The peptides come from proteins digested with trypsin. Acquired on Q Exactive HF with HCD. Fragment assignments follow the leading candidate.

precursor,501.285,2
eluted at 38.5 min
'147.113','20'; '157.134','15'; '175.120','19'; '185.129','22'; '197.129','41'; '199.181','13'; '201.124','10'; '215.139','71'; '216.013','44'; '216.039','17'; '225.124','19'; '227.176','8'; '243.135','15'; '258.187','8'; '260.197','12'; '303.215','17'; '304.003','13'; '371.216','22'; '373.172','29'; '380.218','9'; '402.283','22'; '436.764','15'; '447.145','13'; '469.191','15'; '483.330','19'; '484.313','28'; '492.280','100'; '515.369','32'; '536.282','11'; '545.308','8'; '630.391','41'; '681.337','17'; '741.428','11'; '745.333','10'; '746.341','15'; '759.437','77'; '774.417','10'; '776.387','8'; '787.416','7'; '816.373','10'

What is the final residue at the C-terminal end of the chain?
That is lysine (K).

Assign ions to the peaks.
147.113 = y1, 215.139 = a2, 225.124 = b2-H2O, 243.135 = b2, 258.187 = y4++, 303.215 = y2, 371.216 = y6-H2O++, 380.218 = y6++, 402.283 = y3, 436.764 = y7++, 469.191 = b4-H2O, 492.280 = parent-H2O++, 515.369 = y4, 630.391 = y5, 681.337 = b6-H2O, 741.428 = y6-H2O, 759.437 = y6

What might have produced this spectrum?
ELEDLVRK
Chance of being right: 0.99
Also possible: nothing close

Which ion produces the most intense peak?
The m/z 492.280 peak is parent-H2O++, meaning the whole peptide after loss of water.

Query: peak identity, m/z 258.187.
The signal at m/z 258.187 is annotated y4++: the last 4 residues (LVRK), charge 2+.

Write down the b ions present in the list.
b2.